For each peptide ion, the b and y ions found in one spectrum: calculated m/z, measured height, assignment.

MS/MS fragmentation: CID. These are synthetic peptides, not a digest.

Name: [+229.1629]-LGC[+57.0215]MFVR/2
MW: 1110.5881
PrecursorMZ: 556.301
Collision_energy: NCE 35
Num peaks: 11
175.119 27 y1
274.187 3 y2
343.254 21 b1
400.276 8 b2
421.256 5 y3
560.306 19 b3
691.347 71 b4
712.327 8 y5
769.348 68 y6
838.415 100 b5
937.484 59 b6

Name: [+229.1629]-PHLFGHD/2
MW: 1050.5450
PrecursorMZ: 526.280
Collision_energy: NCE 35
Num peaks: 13
271.104 20 y2
294.642 2 y5++
328.125 21 y3
362.721 2 b4++
391.232 9 b5++
459.761 100 b6++
464.282 32 b2
475.194 24 y4
577.366 58 b3
588.278 11 y5
724.434 76 b4
725.337 33 y6
781.456 86 b5

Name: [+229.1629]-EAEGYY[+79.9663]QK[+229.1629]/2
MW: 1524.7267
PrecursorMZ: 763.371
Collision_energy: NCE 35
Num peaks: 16
359.213 35 b1
376.276 21 y1
430.250 26 b2
484.228 1 y5++
504.334 10 y2
559.292 92 b3
584.268 1 y7++
616.314 15 b4
747.364 14 y3
779.377 15 b5
910.427 10 y4
967.449 100 y5
1022.407 9 b6
1096.491 4 y6
1150.466 17 b7
1167.528 34 y7

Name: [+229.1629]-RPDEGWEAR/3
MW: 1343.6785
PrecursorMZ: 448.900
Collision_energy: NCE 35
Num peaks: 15
175.119 5 y1
193.639 1 b1++
246.156 39 y2
299.679 45 b3++
364.200 6 b4++
375.199 4 y3
386.271 1 b1
392.711 2 b5++
485.751 12 b6++
550.272 100 b7++
561.278 2 y4
585.791 8 b8++
598.351 1 b3
618.299 7 y5
747.342 11 y6